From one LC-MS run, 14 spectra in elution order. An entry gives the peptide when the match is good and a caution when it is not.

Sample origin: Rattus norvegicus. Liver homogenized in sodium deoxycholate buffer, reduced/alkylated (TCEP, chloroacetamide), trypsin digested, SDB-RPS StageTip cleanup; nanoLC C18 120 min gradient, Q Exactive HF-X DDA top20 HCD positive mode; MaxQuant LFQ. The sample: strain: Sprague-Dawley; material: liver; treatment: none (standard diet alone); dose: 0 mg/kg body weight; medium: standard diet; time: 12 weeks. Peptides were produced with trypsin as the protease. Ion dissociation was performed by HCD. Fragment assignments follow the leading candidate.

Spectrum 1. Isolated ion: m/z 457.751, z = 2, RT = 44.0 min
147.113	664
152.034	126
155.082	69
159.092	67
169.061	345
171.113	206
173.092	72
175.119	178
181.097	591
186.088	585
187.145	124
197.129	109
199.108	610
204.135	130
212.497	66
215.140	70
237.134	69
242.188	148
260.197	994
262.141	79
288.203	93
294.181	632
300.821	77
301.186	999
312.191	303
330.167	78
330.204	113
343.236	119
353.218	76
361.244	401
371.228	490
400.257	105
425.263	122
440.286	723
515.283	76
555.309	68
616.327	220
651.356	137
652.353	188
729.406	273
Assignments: [(147.113, "y1"), (204.135, "y2"), (301.186, "y3"), (400.257, "y4"), (515.283, "y5"), (616.327, "y6"), (729.406, "y7"), (186.088, "b2"), (169.061, "b2-NH3"), (330.167, "int. LTD")]
Likeliest peptide: GQLTDVPGK
Probability: 99%
Elemental formula: C39H67N11O14 | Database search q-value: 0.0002 | Source protein: Lysophospholipid acyltransferase 5 (Lpcat3, Q5FVN0)

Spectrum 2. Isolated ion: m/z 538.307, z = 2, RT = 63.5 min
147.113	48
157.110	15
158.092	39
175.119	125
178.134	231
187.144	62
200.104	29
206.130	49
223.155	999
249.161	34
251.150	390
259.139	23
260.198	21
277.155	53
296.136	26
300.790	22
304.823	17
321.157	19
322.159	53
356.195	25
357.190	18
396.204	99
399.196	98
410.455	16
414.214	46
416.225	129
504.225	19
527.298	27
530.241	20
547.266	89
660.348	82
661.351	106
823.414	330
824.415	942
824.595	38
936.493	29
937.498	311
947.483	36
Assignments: [(175.119, "y1"), (251.150, "b2"), (414.214, "b3"), (527.298, "b4"), (157.110, "y1-H2O"), (158.092, "y1-NH3"), (396.204, "b3-H2O"), (223.155, "a2")]
Likeliest peptide: IHYLFNLR
Probability: 90%
Elemental formula: C52H78N14O11 | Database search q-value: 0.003 | Source protein: Dynein axonemal heavy chain 2 (Dnah2, A0A0G2JYL5)
Likely also present: HIYLMPSGR [z=2] - y4 416.225, y5 547.266, y6 660.348, y7 823.414, y8 936.493

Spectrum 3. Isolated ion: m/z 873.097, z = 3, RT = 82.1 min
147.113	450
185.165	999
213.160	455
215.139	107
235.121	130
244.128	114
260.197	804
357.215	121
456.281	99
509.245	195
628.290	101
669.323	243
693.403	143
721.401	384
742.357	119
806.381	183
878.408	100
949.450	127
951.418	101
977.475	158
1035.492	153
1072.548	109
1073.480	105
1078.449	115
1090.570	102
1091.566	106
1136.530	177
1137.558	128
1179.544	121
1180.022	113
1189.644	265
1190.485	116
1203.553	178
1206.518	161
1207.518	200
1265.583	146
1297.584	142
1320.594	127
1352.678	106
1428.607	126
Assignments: [(147.113, "y1"), (260.197, "y2"), (669.323, "y5"), (806.381, "y6"), (1035.492, "y8"), (1136.530, "y9"), (1265.583, "y10"), (213.160, "b2"), (357.215, "b4"), (456.281, "b5"), (721.401, "b7"), (1090.570, "b12"), (1189.644, "b13"), (1352.678, "b14"), (1179.544, "b22++"), (509.245, "y8-H2O++"), (1072.548, "b12-H2O"), (185.165, "a2"), (693.403, "a7"), (235.121, "int. HP"), (244.128, "int. VSG"), (1091.566, "b12 isotope")]
Likeliest peptide: LVSGVQHPGSAGVYETTQHFM[Oxidation]DIK
Probability: 99%
Elemental formula: C115H177N31O37S | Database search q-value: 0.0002 | Source protein: Protein ERGIC-53 (Lman1, Q62902)

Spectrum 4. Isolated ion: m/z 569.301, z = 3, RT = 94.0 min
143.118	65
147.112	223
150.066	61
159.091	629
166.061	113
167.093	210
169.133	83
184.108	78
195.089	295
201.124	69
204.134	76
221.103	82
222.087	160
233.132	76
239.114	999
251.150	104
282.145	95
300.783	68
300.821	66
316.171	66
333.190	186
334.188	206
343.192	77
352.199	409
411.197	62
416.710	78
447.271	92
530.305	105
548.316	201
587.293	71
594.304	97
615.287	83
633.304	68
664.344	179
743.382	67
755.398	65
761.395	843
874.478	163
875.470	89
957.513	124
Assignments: [(147.112, "y1"), (333.190, "y2"), (664.344, "y5"), (761.395, "y6"), (874.478, "y7"), (239.114, "b2"), (352.199, "b3"), (548.316, "b5"), (343.192, "b6++"), (416.710, "b7++"), (743.382, "y6-H2O"), (957.513, "y8-CH4SO"), (221.103, "b2-H2O"), (334.188, "b3-H2O"), (530.305, "b5-H2O"), (251.150, "int. HL"), (282.145, "int. PPS"), (447.271, "int. HLPV"), (594.304, "int. PVHM[Oxidation]L"), (615.287, "int. PPSFW"), (159.091, "W immonium")]
Likeliest peptide: THLPVHM[Oxidation]LPPSFWK
Probability: 99%
Elemental formula: C82H120N20O18S | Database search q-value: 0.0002

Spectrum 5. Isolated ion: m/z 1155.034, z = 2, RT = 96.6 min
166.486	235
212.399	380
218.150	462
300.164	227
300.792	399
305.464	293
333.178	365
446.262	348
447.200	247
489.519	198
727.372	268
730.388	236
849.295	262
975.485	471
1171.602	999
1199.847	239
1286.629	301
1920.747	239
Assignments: [(218.150, "y2"), (333.178, "y3"), (446.262, "y4"), (730.388, "y6"), (975.485, "y9"), (1171.602, "y11"), (1286.629, "y12"), (447.200, "b3")]
Likeliest peptide: LWM[Oxidation]ATM[Oxidation]QEDPVASSHFIDAK
Probability: 90%
Elemental formula: C101H153N25O33S2 | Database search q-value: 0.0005 | Source protein: Glutathione S-transferase omega-1 (Gsto1, Q9Z339)

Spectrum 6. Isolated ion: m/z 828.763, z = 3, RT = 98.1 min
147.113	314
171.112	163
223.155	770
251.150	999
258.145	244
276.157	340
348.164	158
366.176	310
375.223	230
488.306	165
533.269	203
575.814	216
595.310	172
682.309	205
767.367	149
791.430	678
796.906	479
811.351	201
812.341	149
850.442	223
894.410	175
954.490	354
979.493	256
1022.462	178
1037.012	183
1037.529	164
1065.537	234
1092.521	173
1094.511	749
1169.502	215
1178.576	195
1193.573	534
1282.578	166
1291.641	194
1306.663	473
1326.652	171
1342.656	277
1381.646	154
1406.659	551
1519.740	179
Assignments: [(147.113, "y1"), (850.442, "y7"), (979.493, "y8"), (1094.511, "y9"), (1193.573, "y10"), (1306.663, "y11"), (1037.012, "y18++"), (171.112, "b2"), (1065.537, "b10"), (533.269, "b10++"), (1092.521, "y19-NH3++")]
Likeliest peptide: LGIQTDDKGHILVDEFQNTNVK
Probability: 90%
Elemental formula: C108H174N30O37 | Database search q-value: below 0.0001 | Source protein: Glutathione reductase (Gsr, P70619)
Likely also present: GSGQGDSLYPVGYLDK [z=2] - y3 375.223, y5 595.310, y7 791.430, y8 954.490, y12 1326.652

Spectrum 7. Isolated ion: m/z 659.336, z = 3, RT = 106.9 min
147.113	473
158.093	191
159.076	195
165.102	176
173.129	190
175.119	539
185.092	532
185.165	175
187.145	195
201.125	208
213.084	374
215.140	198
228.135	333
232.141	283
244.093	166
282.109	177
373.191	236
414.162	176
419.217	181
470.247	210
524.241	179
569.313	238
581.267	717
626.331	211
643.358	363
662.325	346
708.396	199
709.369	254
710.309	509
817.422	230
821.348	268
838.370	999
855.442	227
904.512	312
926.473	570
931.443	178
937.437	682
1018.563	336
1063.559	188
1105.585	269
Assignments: [(175.119, "y1"), (232.141, "y2"), (524.241, "y4"), (581.267, "y5"), (710.309, "y6"), (838.370, "y7"), (937.437, "y8"), (470.247, "b4"), (569.313, "b5"), (626.331, "b6"), (855.442, "b8"), (926.473, "b9"), (158.093, "y1-NH3"), (821.348, "y7-NH3"), (709.369, "b7-H2O"), (159.076, "int. GT"), (228.135, "int. VQ")]
Likeliest peptide: C[Carbamidomethyl]PVLVGTQALVQEGYEGR
Probability: 99%
Elemental formula: C85H138N24O28S | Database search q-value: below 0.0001 | Source protein: Polymeric immunoglobulin receptor (Pigr, P15083)

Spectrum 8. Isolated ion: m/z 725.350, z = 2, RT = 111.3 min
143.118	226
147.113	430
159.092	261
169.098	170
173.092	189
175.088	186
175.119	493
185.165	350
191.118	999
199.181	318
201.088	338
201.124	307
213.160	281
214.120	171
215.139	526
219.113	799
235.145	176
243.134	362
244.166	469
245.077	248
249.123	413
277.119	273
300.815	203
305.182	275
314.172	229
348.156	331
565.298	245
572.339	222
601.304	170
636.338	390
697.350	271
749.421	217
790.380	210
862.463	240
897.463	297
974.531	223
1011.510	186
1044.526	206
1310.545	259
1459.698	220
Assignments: [(147.113, "y1"), (305.182, "y3"), (697.350, "y7"), (897.463, "y9"), (1044.526, "y10"), (277.119, "b2"), (249.123, "a2")]
Likeliest peptide: FEEFSLSGTFGTK
Probability: 99%
Elemental formula: C67H96N14O22 | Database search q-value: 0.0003 | Source protein: Similar to Vanin-3 (Predicted) (Vnn3, A6JUN4)

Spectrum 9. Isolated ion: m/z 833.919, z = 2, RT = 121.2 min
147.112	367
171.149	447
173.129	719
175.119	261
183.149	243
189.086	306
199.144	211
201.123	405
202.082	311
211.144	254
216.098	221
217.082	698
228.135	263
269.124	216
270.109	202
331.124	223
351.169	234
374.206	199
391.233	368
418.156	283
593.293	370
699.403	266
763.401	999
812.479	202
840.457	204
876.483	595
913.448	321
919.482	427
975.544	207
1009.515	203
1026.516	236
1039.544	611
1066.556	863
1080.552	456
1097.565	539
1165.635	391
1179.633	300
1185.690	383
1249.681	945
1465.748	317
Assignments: [(147.112, "y1"), (351.169, "y3"), (593.293, "y5"), (763.401, "y7"), (876.483, "y8"), (1039.544, "y9"), (1249.681, "y11"), (217.082, "b2"), (331.124, "b3"), (418.156, "b4"), (699.403, "y7-CH4SO"), (975.544, "y9-CH4SO"), (1185.690, "y11-CH4SO"), (189.086, "a2"), (374.206, "int. PLY")]
Likeliest peptide: SENSPLYIGILEM[Oxidation]GK
Probability: 99%
Elemental formula: C73H119N17O25S | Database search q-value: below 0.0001 | Source protein: Solute carrier organic anion transporter family member 1A1 (Slco1a1, P46720)

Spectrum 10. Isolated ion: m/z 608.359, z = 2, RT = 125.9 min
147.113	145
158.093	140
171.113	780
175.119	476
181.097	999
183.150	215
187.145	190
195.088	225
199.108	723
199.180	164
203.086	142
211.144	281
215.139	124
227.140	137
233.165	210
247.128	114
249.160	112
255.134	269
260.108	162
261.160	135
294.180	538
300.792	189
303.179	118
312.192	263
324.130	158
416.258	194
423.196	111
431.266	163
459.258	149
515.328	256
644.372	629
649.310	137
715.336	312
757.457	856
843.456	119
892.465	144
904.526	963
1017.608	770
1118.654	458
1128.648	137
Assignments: [(175.119, "y1"), (303.179, "y2"), (416.258, "y3"), (515.328, "y4"), (644.372, "y5"), (757.457, "y6"), (904.526, "y7"), (1017.608, "y8"), (1118.654, "y9"), (199.108, "b2"), (312.192, "b3"), (459.258, "b4"), (158.093, "y1-NH3"), (181.097, "b2-H2O"), (294.180, "b3-H2O"), (171.113, "a2"), (431.266, "a4"), (187.145, "int. TL-CO"), (215.139, "int. TL"), (233.165, "int. LF-CO"), (261.160, "int. LF")]
Likeliest peptide: PTLFLEVIQR
Probability: 90%
Elemental formula: C57H94N14O15

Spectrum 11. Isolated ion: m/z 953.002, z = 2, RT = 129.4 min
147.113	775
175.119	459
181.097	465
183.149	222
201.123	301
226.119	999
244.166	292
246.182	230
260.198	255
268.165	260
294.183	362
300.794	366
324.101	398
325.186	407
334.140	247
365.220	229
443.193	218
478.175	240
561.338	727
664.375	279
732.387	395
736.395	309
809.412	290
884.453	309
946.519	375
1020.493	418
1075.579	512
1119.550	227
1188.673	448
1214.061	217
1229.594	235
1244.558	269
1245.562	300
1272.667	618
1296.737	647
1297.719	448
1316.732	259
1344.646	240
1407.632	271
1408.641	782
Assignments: [(147.113, "y1"), (294.183, "y2"), (365.220, "y3"), (561.338, "y5"), (1296.737, "y12"), (324.101, "b2"), (1344.646, "b12"), (478.175, "b4-H2O"), (268.165, "int. PVA")]
Likeliest peptide: YC[Carbamidomethyl]TAISGDLHILPVAFK
Probability: 90%
Elemental formula: C88H137N21O24S | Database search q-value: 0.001 | Source protein: Receptor protein-tyrosine kinase (Egfr, A0ABK0LZB0)

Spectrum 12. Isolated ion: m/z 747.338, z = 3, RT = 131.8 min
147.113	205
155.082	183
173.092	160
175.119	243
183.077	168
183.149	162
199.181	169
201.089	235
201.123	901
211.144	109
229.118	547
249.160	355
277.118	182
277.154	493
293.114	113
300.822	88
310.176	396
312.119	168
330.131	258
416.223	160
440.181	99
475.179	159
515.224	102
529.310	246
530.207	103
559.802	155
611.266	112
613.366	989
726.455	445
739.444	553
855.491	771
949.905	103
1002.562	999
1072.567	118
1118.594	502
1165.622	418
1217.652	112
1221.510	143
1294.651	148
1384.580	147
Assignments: [(147.113, "y1"), (310.176, "y2"), (611.266, "y5"), (1221.510, "y10"), (1384.580, "y11"), (949.905, "y15++"), (229.118, "b2"), (201.123, "a2"), (515.224, "int. DYVH")]
Likeliest peptide: DLIDYVHYMVENHGEDYK
Probability: 90%
Elemental formula: C100H142N24O33S | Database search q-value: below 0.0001 | Source protein: Nucleolar protein 16 (Nop16, Q1RP77)

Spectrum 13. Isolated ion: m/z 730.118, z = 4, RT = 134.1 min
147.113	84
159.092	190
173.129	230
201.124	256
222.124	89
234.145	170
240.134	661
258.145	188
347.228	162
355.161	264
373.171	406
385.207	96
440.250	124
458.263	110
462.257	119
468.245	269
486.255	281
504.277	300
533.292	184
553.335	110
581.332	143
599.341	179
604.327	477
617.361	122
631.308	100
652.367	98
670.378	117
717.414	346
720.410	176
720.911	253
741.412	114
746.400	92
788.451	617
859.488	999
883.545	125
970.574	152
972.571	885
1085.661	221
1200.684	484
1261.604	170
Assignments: [(147.113, "y1"), (1261.604, "y11"), (631.308, "y11++"), (604.327, "b5"), (159.092, "W immonium")]
Likeliest peptide: M[Oxidation]PFVIPSINWGGEVIPHAAAQEHSWK
Probability: 60%

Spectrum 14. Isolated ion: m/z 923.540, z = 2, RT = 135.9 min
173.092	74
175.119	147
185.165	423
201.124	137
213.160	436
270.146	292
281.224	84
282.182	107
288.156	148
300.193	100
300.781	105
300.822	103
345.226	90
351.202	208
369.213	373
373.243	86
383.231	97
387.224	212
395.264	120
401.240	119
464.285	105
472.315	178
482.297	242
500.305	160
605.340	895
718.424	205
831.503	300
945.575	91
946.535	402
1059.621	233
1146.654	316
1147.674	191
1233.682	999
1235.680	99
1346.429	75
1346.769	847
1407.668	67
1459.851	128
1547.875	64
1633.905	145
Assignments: [(175.119, "y1"), (345.226, "y3"), (605.340, "y5"), (718.424, "y6"), (831.503, "y7"), (946.535, "y8"), (1059.621, "y9"), (1146.654, "y10"), (1233.682, "y11"), (1346.769, "y12"), (1459.851, "y13"), (1633.905, "y15"), (213.160, "b2"), (300.193, "b3"), (387.224, "b4"), (500.305, "b5"), (282.182, "b3-H2O"), (369.213, "b4-H2O"), (482.297, "b5-H2O"), (185.165, "a2"), (472.315, "a5"), (201.124, "int. LS"), (270.146, "int. LSS-H2O"), (288.156, "int. LSS"), (401.240, "int. LSSI")]
Likeliest peptide: VLSSIISSLDLLPYGLR
Probability: 99%
Elemental formula: C85H144N20O25 | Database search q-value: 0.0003 | Source protein: IQ motif containing GTPase activating protein 2 (Iqgap2, A0A8I6AM38)